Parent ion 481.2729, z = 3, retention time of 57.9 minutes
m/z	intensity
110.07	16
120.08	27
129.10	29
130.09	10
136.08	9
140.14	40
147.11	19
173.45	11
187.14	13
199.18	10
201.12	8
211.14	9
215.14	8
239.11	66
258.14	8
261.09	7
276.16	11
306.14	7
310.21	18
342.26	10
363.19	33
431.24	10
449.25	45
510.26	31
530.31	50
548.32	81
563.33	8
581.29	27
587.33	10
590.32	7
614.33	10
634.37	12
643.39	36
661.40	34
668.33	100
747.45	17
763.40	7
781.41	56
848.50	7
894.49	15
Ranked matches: {"HTPIVILSAFSEK": "confident, 99%"}
Mods: none
Elemental formula: C67H108N16O19
Error: -0.6 ppm
Bonds covered: 10 of 12
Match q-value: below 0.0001
Protein's organism: Sulfurospirillum multivorans
Observed mass: 1440.797 Da
Fragment ions: 110.07 (imm H) | 120.08 (imm F) | 129.10 (y1-H2O) | 130.09 (y1-NH3) | 147.11 (y1) | 201.12 (int LS) | 211.14 (int PI) | 239.11 (b2) | 258.14 (y2-H2O) | 276.16 (y2) | 306.14 (int SAF) | 310.21 (int PIV) | 363.19 (y3) | 431.24 (b4-H2O) | 449.25 (b4) | 510.26 (y4) | 530.31 (b5-H2O) | 548.32 (b5) | 581.29 (y5) | 643.39 (b6-H2O) | 661.40 (b6) | 668.33 (y6) | 763.40 (y7-H2O) | 781.41 (y7) | 894.49 (y8)

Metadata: Species in the dataset: Sulfurospirillum multivorans and Sulfurospirillum cavolei NBRC 109482. Experimental condition: material: cells; extract: crude extract, short SDS gel cleanup. Proteolytic enzyme: trypsin. Acquisition: HCD on Orbitrap Fusion.